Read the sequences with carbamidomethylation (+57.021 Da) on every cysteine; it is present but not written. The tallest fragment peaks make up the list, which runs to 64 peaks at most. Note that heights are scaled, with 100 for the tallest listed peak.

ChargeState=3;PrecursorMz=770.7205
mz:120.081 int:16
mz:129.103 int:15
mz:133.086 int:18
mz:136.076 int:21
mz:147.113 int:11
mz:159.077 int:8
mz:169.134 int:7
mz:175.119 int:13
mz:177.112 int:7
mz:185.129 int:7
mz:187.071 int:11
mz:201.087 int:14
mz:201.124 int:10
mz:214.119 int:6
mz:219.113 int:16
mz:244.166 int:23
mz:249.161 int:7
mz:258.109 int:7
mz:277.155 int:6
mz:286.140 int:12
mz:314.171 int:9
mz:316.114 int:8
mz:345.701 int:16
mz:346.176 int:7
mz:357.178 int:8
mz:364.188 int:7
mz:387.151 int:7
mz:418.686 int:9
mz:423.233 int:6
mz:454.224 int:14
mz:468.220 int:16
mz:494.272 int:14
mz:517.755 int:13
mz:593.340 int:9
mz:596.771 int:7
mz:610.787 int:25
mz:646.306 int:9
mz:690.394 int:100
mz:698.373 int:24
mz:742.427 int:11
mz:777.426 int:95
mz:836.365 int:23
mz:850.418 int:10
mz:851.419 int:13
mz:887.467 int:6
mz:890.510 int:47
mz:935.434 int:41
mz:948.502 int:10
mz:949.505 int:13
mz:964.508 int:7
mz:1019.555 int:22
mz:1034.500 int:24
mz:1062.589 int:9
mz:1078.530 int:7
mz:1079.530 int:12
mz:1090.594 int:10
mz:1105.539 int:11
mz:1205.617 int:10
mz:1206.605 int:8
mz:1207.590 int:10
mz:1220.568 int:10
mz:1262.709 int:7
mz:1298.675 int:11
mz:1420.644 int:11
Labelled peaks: 690.394 y6, 777.426 y7, 890.510 y8, 935.434 b9, 610.787 b12^2+, 1034.500 b10, 836.365 b8, 1019.555 y9, 120.081 imm(F), 345.701 y6^2+, 468.220 b9^2+, 201.087 int. AE, 494.272 y4, 517.755 b10^2+, 175.119 y1, 286.140 int. VAD, 1420.644 b14, 187.071 int. AD, 1105.539 b11, 1205.617 y11, 201.124 int. LS, 1090.594 y10, 1220.568 b12, 593.340 y5, 418.686 b8^2+, 646.306 b13^2+, 314.171 int. AEL, 357.178 int. VADA, 316.114 int. DAE, 159.077 int. AD-CO, 387.151 int. ADAE, 258.109 int. ADA, 423.233 y3, 214.119 b2
Ranked matches:
- VNNAGHNEVVADAELSPVATFR, 99%
Mods: none
Elemental formula: C99H156N30O34
Calculated mass: 2309.1400 Da
Explained intensity: 66%
Residues whose order the peaks leave open: V1-N2, N3-E8, T20-F21

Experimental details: Biological source: Homo sapiens. Experimental condition: material: kidney tissue; method: LC-MS/MS, Q Exactive HF. The fragmentation method was HCD.